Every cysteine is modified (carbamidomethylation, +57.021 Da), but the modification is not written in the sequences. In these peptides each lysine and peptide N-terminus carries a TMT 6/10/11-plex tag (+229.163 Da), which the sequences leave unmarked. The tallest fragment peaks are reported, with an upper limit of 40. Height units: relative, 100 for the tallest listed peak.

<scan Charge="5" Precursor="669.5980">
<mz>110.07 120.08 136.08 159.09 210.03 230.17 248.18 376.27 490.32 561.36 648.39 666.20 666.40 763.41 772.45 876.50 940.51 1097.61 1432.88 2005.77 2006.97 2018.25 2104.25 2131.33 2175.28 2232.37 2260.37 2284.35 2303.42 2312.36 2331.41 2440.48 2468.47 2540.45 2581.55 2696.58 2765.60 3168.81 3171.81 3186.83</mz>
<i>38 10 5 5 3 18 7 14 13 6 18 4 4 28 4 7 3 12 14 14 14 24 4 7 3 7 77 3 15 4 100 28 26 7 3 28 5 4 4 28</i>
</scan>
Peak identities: 376.27 y1+ +K, 490.32 y2+ +N, 561.36 y3+ +A, 648.39 y4+ +S, 763.41 y5+ +D, 876.50 y6+ +I, 1432.88 b6+, 2018.25 b9+ +LKD, 2131.33 b10+ +L, 2260.37 b11+ +E, 2331.41 b12+ +A, 2468.47 b13+ +H, 2581.55 b14+ +I, 2696.58 b15+ +D, 2765.60 b16-H2O+, 2232.37 a11+, 2303.42 a12+, 2440.48 a13+, 666.20 precursor-NH3^5, 110.07 H immonium, 230.17 intact tag, 666.40 precursor-NH3^5 iso1
Peptide: KKLEMDLKDLEAHIDSANK - 99%
PTMs: only the fixed ones | Precursor mass error: -0.7 ppm | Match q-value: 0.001 | Organism: Homo sapiens | Measured neutral mass: 3342.954 Da | Order taken from the database: K1-D6, L7-D9

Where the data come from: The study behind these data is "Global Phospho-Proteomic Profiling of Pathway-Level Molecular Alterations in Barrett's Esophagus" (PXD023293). Source organism: Homo sapiens. Conditions of this sample: material: esophageal biopsy; multiplexed: Barrett's esophagus, paired adjacent normal and non-Barrett's control biopsies. Enzyme used for proteolysis: trypsin. MS used: Q Exactive HF-X. Charge deconvolution was applied to those fragments whose charge was readable.